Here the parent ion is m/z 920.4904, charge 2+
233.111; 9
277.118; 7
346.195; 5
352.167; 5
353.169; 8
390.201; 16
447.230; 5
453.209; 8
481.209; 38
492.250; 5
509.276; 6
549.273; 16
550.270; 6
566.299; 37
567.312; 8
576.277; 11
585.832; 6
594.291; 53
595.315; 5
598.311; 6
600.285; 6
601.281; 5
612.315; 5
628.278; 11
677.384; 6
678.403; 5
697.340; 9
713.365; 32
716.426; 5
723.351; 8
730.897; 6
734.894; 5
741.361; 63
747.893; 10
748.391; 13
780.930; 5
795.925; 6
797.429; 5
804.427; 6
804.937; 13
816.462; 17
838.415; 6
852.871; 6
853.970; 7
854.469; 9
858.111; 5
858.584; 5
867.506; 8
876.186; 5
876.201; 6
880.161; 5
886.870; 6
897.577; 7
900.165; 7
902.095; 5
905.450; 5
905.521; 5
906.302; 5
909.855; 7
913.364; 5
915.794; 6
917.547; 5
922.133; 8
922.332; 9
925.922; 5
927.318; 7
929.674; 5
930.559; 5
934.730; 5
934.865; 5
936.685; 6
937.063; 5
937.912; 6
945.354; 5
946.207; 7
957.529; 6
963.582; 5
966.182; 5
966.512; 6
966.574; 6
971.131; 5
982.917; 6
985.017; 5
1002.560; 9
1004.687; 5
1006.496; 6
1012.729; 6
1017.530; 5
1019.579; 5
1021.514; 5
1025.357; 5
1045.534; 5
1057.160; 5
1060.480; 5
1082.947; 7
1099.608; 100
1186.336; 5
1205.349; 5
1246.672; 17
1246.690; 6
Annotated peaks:
mz,ion
233.11,y2
346.20,y3
352.17,b3
390.20,internal-FEL
481.21,b4
566.30,a5
576.28,b5-18
594.29,b5
713.37,a6
723.35,b6-18
741.36,b6
747.89,b13(2+)
748.39,b13(2+) iso1
795.93,b14-17(2+)
804.43,b14(2+)
816.46,y7
838.42,b7
853.97,b15(2+)
854.47,b15(2+) iso1
1002.56,y9
1006.50,b9-18
1099.61,y10
1246.67,y11
Peptide matches:
1. GFFELFPSVSRNLLVD | 99%
Elemental formula: C87H130N20O24
Calculated monoisotopic mass: 1838.9567 Da
Intensity explained: 51%
Backbone bonds with an ion: 9 of 15
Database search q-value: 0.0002
Order not fixed by the main ion series: G1-F3, S8-V9, S10-L13

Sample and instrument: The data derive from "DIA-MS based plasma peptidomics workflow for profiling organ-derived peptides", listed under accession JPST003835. The sample derives from Mus musculus. Experimental condition: material: cerebellum; extract: endogenous peptide extract. No protease step here; the peptides were measured undigested. MS used: timsTOF HT.